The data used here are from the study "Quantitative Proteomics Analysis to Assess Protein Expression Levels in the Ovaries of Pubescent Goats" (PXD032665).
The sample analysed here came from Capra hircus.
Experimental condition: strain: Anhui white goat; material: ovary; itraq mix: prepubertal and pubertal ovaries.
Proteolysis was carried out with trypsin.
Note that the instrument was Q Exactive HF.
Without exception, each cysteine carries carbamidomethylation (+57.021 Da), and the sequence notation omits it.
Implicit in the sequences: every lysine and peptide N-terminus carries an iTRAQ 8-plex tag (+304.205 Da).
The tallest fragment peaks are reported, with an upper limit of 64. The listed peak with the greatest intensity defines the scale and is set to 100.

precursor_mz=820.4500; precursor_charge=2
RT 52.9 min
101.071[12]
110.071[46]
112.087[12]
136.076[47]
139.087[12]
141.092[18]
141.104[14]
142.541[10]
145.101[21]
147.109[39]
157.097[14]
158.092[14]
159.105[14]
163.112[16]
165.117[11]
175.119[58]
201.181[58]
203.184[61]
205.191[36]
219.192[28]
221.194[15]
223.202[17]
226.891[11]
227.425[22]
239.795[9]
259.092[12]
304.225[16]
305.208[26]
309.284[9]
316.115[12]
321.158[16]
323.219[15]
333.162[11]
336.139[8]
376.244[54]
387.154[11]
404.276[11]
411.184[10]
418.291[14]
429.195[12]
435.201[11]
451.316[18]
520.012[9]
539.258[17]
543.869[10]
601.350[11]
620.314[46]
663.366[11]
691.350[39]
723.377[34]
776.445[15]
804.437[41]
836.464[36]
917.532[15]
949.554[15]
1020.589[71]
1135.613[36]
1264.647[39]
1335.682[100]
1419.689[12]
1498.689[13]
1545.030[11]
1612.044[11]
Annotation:
immonium R-17	112.087
immonium Y	136.076
y1-17	158.092
y1	175.119
int EDA	316.115
y2-17	321.158
b1	376.244
int EDAI	429.195
y3-17	435.201
y4	539.258
b3	620.314
b4	691.350
y6	723.377
a5	776.445
b5	804.437
y7	836.464
b6	917.532
y8	949.554
y9	1020.589
y10	1135.613
y11	1264.647
Best match: AEDAIIALSNYR
Confidence: near certain
Runners-up: none found
Modifications: only the fixed ones
Molecular formula: C65[13C]7H118N19[15N]O23
Monoisotopic mass: 1638.8884 Da
Mass error: -1.8 ppm
Explained intensity: 43%
Bonds covered: 8 of 11
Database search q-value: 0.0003
Order not fixed by the main ion series: A7-L8, S9-Y11